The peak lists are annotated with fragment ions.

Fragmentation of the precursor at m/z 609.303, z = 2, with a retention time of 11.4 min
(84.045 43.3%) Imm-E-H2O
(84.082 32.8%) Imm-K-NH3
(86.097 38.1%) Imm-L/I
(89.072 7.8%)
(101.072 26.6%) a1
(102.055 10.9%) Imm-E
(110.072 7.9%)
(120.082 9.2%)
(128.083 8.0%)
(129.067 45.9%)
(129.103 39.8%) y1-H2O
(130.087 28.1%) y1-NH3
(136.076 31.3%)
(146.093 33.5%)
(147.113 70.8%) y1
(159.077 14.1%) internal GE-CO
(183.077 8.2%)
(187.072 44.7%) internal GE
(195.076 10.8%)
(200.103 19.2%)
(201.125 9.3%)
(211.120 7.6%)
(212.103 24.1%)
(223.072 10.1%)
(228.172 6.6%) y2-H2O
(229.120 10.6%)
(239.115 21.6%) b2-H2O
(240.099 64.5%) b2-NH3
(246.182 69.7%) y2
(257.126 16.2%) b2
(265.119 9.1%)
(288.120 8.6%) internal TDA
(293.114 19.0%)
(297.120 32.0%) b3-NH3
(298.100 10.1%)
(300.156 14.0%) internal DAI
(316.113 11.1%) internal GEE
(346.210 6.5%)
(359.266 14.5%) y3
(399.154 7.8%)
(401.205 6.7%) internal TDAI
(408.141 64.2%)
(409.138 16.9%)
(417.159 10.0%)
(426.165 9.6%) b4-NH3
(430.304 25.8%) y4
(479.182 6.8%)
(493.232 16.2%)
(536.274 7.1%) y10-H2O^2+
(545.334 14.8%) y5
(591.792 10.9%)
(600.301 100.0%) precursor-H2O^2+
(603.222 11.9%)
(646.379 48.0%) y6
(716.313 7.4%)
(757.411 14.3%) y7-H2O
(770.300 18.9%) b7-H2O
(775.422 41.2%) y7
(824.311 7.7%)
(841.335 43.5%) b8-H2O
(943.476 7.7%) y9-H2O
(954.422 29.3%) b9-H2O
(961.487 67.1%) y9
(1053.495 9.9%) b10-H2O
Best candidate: QQGEETDAIVK [0.99]
Modified residues: none
Formula: C50H84N14O21
Theoretical neutral mass: 1216.5935 Da
Backbone bonds with an ion: 8 of 10
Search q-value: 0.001
Precursor neutral mass: 1216.591 Da
Residues whose order the peaks leave open: G3-E4

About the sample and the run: Digestion: trypsin. Instrument: Q Exactive HF (fragmentation by HCD).